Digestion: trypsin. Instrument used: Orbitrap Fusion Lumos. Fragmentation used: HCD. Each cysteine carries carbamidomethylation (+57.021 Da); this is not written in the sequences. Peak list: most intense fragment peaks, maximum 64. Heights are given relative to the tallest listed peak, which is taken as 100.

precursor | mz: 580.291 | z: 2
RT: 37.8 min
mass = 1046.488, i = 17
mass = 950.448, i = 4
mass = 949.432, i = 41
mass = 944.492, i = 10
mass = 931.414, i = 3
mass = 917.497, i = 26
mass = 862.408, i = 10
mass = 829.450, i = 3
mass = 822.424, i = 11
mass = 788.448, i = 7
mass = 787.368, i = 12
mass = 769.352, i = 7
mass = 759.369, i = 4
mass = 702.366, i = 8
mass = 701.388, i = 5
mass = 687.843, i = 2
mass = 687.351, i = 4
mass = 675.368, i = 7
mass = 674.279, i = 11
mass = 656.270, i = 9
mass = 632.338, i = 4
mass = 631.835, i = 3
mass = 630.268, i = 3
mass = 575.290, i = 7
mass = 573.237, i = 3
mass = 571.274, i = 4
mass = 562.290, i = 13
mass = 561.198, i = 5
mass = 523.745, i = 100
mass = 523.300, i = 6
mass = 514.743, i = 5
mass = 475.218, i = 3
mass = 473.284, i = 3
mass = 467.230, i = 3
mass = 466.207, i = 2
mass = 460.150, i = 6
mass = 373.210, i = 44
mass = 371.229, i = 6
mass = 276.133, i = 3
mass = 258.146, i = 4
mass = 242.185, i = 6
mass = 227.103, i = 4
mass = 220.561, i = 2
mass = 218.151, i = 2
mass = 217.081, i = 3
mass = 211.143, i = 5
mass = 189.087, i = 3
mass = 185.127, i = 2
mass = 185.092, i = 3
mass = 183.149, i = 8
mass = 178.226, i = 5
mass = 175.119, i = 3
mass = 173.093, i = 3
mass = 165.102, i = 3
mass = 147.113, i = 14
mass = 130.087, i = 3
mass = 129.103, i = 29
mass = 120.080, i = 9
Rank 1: LPSCDTIPEK
Match confidence: almost certain, 99%
Chemical formula: C49H82N12O18S
Theoretical neutral mass: 1158.5591 Da
Bonds covered: 8 of 9
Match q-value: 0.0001
Residues the ladder does not order: P8-E9
Explained peaks:
y1	147.11
y3	373.21
y6	702.37
y7	862.41
y8	949.43
y8^2	475.22
y9	1046.49
y9^2	523.75
b2	211.14
b5	573.24
b6	674.28
b7	787.37
y1-H2O	129.10
y1-NH3	130.09
y2-H2O	258.15
y8-H2O	931.41
y8-H2O^2	466.21
y9-H2O^2	514.74
b6-H2O	656.27
b7-H2O	769.35
a2	183.15
a7	759.37
precursor-H2O^2	571.27
PS internal	185.09
DT-CO internal	189.09
DT internal	217.08
PE internal	227.10
PSCD internal	460.15
PSCDT internal	561.20